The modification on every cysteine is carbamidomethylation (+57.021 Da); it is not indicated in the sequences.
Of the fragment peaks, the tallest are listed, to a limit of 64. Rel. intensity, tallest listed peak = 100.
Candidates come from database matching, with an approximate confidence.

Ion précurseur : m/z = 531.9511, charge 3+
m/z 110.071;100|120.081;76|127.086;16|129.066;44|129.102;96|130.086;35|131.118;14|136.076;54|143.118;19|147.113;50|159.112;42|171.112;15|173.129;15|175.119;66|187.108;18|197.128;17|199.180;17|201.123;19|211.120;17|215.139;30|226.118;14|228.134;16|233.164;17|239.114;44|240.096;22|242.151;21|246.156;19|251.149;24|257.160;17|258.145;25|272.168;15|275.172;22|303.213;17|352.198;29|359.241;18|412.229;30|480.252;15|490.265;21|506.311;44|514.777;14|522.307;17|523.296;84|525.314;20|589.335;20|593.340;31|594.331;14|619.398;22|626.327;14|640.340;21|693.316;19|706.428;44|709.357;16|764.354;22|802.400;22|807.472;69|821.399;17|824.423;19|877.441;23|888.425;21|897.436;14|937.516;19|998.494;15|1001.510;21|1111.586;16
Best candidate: AGLTHIITM[Oxidation]DLHQK
How sure: 50%
Could also be: AGLTHLITM[Oxidation]DLHQK [50%]
Fragment ions (top candidate): y1+ = 147.113; y2+ = 275.172; y3+ = 412.229; y4+ = 525.314; y5+ = 640.340; y7+ = 888.425; y8+ = 1001.510; y10++ = 626.327; b2+ = 129.066; b3+ = 242.151; b5+ = 480.252; b6+ = 593.340; b7+ = 706.428; b8+ = 807.472; y1-H2O+ = 129.102; y1-NH3+ = 130.086; y2-H2O+ = 257.160; y2-NH3+ = 258.145; y7-CH4SO+ = 824.423; y8-CH4SO+ = 937.516; y10-CH4SO++ = 594.331; int(LTH) = 352.198; imm. H = 110.071

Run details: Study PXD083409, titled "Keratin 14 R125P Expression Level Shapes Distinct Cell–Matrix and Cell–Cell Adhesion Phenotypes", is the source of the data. Sampled organism(s): Homo sapiens. Conditions of this sample: material: integrin adhesion complexes from keratinocytes; time: 72 h culture; extract: DTBP-crosslinked integrin adhesion complex isolation, in-gel trypsin digestion. Proteins were cut into peptides with trypsin. MS instrument: Q Exactive HF.